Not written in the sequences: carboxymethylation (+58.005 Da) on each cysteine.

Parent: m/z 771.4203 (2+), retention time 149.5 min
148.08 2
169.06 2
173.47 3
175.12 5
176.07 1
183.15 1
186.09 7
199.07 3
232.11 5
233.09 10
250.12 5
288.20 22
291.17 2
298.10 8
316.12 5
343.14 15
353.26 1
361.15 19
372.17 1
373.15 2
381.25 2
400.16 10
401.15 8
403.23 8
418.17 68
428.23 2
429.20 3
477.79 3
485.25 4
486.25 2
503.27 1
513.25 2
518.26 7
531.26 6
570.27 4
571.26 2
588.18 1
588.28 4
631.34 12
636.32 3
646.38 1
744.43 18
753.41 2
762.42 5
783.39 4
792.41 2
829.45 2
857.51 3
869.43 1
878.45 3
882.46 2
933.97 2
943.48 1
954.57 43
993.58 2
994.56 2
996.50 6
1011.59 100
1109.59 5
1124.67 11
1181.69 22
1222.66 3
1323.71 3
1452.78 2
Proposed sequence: (fo)-FGQGLGPILLDDLR (0.65)
Fragment ions:
148.08	a1
175.12	y1
176.07	b1
186.09	int(GQ)
233.09	b2
288.20	y2
343.14	b3-H2O
361.15	b3
381.25	int(LGPI)
400.16	b4-H2O
401.15	b4-NH3
403.23	y3
418.17	b4
477.79	y8 2+
513.25	b5-H2O
518.26	y4
531.26	b5
570.27	b6-H2O
588.28	b6
631.34	y5
646.38	y12-H2O 2+
744.43	y6
762.42	p-H2O 2+
857.51	y7
954.57	y8
993.58	y9-H2O
994.56	y9-NH3
1011.59	y9
1124.67	y10
1181.69	y11

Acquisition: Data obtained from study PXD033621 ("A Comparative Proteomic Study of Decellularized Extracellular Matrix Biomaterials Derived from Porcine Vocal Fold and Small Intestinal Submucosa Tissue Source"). In terms of species, the sample is from Sus scrofa. Conditions of this sample: material: vocal fold; treatment: decellularized. Proteolysis: trypsin. The mass spectrometer used for acquisition was Orbitrap Fusion.